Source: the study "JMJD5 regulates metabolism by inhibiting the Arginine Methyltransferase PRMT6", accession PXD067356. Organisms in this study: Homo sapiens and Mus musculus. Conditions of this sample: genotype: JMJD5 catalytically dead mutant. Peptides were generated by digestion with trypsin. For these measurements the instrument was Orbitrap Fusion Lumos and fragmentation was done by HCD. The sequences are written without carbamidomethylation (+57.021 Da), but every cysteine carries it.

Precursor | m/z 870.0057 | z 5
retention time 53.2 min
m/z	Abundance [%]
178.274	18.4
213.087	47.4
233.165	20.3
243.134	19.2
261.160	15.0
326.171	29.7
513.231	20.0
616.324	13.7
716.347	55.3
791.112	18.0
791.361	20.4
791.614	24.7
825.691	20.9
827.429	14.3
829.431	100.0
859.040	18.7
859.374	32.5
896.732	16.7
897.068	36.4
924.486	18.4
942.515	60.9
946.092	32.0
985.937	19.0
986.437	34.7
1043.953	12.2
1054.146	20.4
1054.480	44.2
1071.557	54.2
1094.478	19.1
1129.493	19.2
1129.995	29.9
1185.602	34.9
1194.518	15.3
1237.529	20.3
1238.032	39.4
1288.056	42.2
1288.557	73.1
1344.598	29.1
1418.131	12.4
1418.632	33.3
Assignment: KLSEEEILENPDLFLTSEATDYGRQ[+0.9840]LHDDYFYHDEL
How sure: 0.60
Also possible: KLSEEEILENPDLFLTSEATDYGR[+0.9840]QLHDDYFYHDEL - 0.05
The site of the modification is ambiguous.
Measured neutral mass: 4344.992 Da
What each peak is under the best match: 213.087 [int. PD]; 233.165 [int. LF-CO]; 243.134 [y2-H2O]; 261.160 [int. LF]; 326.171 [int. PDL]; 513.231 [y4]; 716.347 [b6]; 825.691 [y20^3+]; 829.431 [b7]; 859.374 [y21^3+]; 897.068 [y22^3+]; 942.515 [b8]; 946.092 [y23^3+]; 986.437 [y7]; 1043.953 [y16^2+]; 1054.480 [y26^3+]; 1071.557 [b9]; 1094.478 [y17^2+]; 1129.995 [y18^2+]; 1185.602 [b10]; 1194.518 [y19^2+]; 1238.032 [y20^2+]; 1288.557 [y21^2+]; 1418.632 [y23^2+]